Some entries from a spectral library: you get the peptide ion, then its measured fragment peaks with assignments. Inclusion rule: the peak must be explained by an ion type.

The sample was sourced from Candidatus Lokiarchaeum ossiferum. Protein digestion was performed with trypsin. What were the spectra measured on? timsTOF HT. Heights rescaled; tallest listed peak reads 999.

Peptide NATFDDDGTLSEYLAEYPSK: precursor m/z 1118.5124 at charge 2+
• 287.1305;212 b3
• 331.1934;510 y3
• 417.1768;238 b4-NH3
• 494.2667;453 y4
• 549.2261;232 b5
• 623.3024;999 y5
• 694.3383;959 y6
• 807.4295;487 y7
• 970.4799;442 y8
• 1025.9778;255 y18^2+
• 1061.4802;197 y19^2+
• 1109.5016;390 p-H2O^2+
• 1186.5621;393 y10
• 1299.6467;264 y11
Posterior probability: 99%

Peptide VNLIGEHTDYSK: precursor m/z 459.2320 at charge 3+
• 375.6751;263 y6^2+
• 382.2072;96 b7^2+
• 397.2142;104 y3
• 431.1877;104 y7-H2O^2+
• 468.7060;564 y8^2+
• 512.2345;129 y4
• 525.2505;791 y9^2+
• 581.7921;412 y10^2+
• 613.2866;260 y5
• 630.3068;99 y11-NH3^2+
• 638.8087;236 y11^2+
• 750.3359;229 y6
• 918.3985;96 y8-H2O
• 919.3947;102 y8-NH3
• 936.4046;999 y8
• 1049.4924;490 y9
Posterior probability: 99%

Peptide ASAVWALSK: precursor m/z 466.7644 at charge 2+
• 212.1001;603 b3-H2O
• 234.1430;882 y2
• 352.2137;610 y6^2+
• 418.2664;460 y4
• 515.2631;999 b5
• 587.3232;298 y5-NH3
• 604.3475;798 y5
• 703.4186;467 y6
• 774.4559;311 y7
• 861.4822;500 y8
Posterior probability: 99%

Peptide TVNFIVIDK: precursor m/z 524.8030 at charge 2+
• 244.1254;20 y2-H2O
• 262.1193;49 int NF
• 315.1646;37 b3
• 357.2137;30 y3-H2O
• 375.2052;66 int NFI
• 375.2231;169 y3
• 434.2414;46 a4
• 462.2366;45 b4
• 474.2881;340 y4
• 515.7999;33 p-H2O^2+
• 587.3774;174 y5
• 656.3875;20 b6-H2O
• 674.3929;35 b6
• 734.4448;214 y6
• 830.4744;24 y7-H2O
• 831.4594;53 y7-NH3
• 848.4875;999 y7
• 947.5508;59 y8
Posterior probability: 99%